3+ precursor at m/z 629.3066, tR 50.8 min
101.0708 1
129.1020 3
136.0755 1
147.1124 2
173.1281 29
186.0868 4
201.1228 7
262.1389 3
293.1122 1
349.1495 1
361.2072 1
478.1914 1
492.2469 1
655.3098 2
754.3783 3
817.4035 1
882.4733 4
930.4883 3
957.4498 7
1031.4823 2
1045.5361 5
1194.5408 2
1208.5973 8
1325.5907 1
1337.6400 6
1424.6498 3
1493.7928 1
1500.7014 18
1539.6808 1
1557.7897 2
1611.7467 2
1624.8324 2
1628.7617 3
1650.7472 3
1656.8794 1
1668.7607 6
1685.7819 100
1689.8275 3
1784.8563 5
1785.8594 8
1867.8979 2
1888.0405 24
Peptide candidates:
1) TVGQYEYYKVYMVDK - 99%
Modified residues: none
Chemical formula: C88H128N18O26S
Explained intensity: 80%
Bonds covered: 14 of 14
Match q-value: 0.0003
Protein: Ephrin-B2 (EFNB2, F1N0M5)
Location: 69-83
Taxon: Bos taurus
Residues whose order the peaks leave open: none
Peaks accounted for: 101.0708 (immonium Q); 129.1020 (y1-H2O+); 136.0755 (immonium Y); 147.1124 (y1+); 173.1281 (a2+); 186.0868 (internal-GQ); 201.1228 (b2+); 262.1389 (y2+); 293.1122 (internal-YE); 349.1495 (internal-GQY); 361.2072 (y3+); 478.1914 (internal-GQYE); 492.2469 (y4+); 655.3098 (y5+); 754.3783 (y6+); 882.4733 (y7+); 1045.5361 (y8+); 1208.5973 (y9+); 1337.6400 (y10+); 1500.7014 (y11+); 1611.7467 (y12-NH3+); 1628.7617 (y12+); 1668.7607 (y13-NH3+); 1685.7819 (y13+); 1784.8563 (y14+); 1785.8594 (y14+ isotope)

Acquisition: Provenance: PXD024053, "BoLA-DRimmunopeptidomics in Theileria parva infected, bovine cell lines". The analysed material came from Bos taurus. Was there a digestion step? No, the peptides were measured without protease treatment.